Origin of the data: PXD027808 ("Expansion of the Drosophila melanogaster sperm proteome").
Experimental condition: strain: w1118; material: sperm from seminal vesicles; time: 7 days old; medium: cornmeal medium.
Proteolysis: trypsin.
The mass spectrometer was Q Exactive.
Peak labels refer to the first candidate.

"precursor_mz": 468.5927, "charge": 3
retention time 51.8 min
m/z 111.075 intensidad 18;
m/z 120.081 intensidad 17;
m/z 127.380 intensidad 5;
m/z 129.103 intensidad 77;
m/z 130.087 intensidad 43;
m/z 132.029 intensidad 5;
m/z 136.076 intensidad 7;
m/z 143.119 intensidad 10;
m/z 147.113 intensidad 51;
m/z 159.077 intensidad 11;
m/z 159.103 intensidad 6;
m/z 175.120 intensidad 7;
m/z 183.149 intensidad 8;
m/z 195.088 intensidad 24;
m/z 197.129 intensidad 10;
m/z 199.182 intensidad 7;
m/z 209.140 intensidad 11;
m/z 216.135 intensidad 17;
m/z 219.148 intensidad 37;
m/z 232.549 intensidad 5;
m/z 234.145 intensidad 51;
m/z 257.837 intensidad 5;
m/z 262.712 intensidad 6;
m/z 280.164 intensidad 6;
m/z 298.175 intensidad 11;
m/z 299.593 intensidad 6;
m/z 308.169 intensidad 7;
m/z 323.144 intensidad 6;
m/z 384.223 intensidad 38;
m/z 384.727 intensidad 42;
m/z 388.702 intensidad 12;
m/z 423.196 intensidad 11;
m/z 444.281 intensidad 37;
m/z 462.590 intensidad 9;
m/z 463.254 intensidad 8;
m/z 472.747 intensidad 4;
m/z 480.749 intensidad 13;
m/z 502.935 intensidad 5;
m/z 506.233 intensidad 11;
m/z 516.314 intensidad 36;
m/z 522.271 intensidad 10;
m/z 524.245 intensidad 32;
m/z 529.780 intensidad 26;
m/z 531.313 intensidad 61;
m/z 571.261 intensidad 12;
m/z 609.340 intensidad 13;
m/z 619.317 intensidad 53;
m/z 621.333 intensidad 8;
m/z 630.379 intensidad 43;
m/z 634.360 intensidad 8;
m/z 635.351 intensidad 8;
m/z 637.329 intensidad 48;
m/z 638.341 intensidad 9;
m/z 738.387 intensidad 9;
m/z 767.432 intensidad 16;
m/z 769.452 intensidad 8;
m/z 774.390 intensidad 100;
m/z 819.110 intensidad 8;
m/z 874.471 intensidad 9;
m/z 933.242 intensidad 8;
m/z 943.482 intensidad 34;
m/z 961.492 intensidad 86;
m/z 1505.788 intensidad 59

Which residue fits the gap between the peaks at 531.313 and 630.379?
The gap comes to 99.066. The residue that fits is valine (V), residue mass 99.068.

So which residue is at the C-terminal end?
K = lysine.

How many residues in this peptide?
Residues: 13.

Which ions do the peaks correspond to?
129.103 = y1-H2O | 130.087 = y1-NH3 | 147.113 = y1 | 195.088 = b2 | 216.135 = y2-H2O | 234.145 = y2 | 280.164 = int(SPL-H2O) | 298.175 = int(SPL) | 308.169 = b3 | 384.223 = y7++ | 423.196 = b4 | 444.281 = y4 | 462.590 = prec-H2O+++ | 480.749 = b9++ | 506.233 = b5-H2O | 524.245 = b5 | 531.313 = y5 | 619.317 = b6-H2O | 630.379 = y6 | 637.329 = b6 | 767.432 = y7 | 774.390 = b7

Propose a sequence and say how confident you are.
HGIDTIHVSPLSK
Confidence: 99%
Close rivals: none in contention

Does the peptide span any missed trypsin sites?
It has none.

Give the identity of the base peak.
Peak m/z 774.390 -> b7: the first 7 residues (HGIDTIH), charge 1+.

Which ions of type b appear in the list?
b2, b3, b4, b5, b6, b7 and b9.